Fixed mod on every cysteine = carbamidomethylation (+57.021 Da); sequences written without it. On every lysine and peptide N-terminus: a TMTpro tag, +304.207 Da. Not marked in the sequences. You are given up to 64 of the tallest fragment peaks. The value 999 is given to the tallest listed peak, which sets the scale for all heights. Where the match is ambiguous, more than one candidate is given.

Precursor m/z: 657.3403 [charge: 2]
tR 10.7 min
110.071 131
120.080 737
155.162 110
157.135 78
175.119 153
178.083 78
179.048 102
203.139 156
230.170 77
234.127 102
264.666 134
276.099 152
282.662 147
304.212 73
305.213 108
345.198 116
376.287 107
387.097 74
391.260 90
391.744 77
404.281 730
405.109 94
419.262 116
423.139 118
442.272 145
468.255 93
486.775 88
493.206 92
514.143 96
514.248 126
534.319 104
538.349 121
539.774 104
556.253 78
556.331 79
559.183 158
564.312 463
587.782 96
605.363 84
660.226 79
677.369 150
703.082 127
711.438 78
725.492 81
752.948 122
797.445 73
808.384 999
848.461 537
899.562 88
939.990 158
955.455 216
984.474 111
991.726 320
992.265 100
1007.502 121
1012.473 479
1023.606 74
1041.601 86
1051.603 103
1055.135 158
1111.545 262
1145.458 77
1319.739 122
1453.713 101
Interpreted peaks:
y2 +IA 203.139
b1 +V 404.281
b2 +C 564.312
b4 +ED 808.384
b5 +F 955.455
b6 +G 1012.473
b7 +V 1111.545
a1 376.287
a6 984.474
internal-CED-H2O 387.097
internal-CED 405.109
F immonium 120.080
intact tag 305.213
Ranking:
- VCEDFGVIA (almost certain, 99%)
Modifications: only the fixed ones; Molecular formula: C52[13C]7H93N11[15N]2O18S; Monoisotopic mass: 1312.6658 Da; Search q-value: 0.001; Source protein: Glutamine synthetase (GLUL, P15104); Residues: 228-236; Protein's organism: Homo sapiens; Termini: one end was not made by the enzyme; Residues whose order the peaks leave open: E3-D4, I8-A9

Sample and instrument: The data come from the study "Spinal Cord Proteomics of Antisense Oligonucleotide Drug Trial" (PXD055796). In terms of species, the sample is from Homo sapiens. Sample conditions: run type: fraction series; material: spinal cord tissue; extract: high-pH reversed-phase peptide fraction; fraction: 56. Digestion protease: trypsin. Fragmentation by HCD; spectra measured on Orbitrap Astral.